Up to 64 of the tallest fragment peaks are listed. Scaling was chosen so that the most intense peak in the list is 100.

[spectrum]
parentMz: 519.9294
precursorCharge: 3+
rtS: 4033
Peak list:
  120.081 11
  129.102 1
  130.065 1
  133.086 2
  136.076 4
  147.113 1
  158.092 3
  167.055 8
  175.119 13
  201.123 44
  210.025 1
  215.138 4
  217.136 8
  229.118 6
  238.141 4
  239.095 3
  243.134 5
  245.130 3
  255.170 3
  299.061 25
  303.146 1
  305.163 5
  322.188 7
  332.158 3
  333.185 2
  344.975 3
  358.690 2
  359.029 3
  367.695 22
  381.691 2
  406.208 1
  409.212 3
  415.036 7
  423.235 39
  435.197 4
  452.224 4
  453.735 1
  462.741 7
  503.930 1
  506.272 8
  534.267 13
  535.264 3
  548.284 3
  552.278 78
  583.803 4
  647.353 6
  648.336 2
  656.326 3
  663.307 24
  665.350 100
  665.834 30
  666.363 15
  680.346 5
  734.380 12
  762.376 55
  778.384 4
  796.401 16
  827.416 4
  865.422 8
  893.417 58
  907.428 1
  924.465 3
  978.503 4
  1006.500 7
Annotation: 175.12 is y1+ | 322.19 is y2+ | 423.24 is y3+ | 552.28 is y4+ | 333.19 is y5++ | 796.40 is y6+ | 583.80 is y9++ | 229.12 is b2+ | 548.28 is b4+ | 663.31 is b5+ | 332.16 is b5++ | 762.38 is b6+ | 381.69 is b6++ | 893.42 is b7+ | 1006.50 is b8+ | 158.09 is y1-NH3+ | 305.16 is y2-NH3+ | 406.21 is y3-NH3+ | 534.27 is y4-H2O+ | 647.35 is y5-H2O+ | 648.34 is y5-NH3+ | 778.38 is y6-H2O+ | 656.33 is y10-H2O++ | 201.12 is a2+ | 734.38 is a6+ | 865.42 is a7+ | 978.50 is a8+ | 215.14 is internal LE-CO | 217.14 is internal ML-CO | 243.13 is internal LE | 245.13 is internal ML | 435.20 is internal YRD | 120.08 is immonium F | 136.08 is immonium Y
ID: DLYRDVMLETFR
Posterior probability: 0.99
Mods: none
Calculated mass: 1556.7657 Da
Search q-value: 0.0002

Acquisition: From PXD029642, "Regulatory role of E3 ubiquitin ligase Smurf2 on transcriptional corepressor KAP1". The sample under study is from Homo sapiens. HEK293T cells co-transfected (PEI); NP-40 lysis; anti-FLAG (or anti-MYC) immunoprecipitation; urea elution; LC-MS/MS on Q Exactive; Proteome Discoverer searches including GlyGly (ubiquitin remnant) and phospho modifications. Recorded for this sample: strain: HEK293T; material: cells; genotype: FLAG-KAP1 overexpression. Peptides were produced with trypsin as the protease. Instrument: Q Exactive (fragmentation by HCD).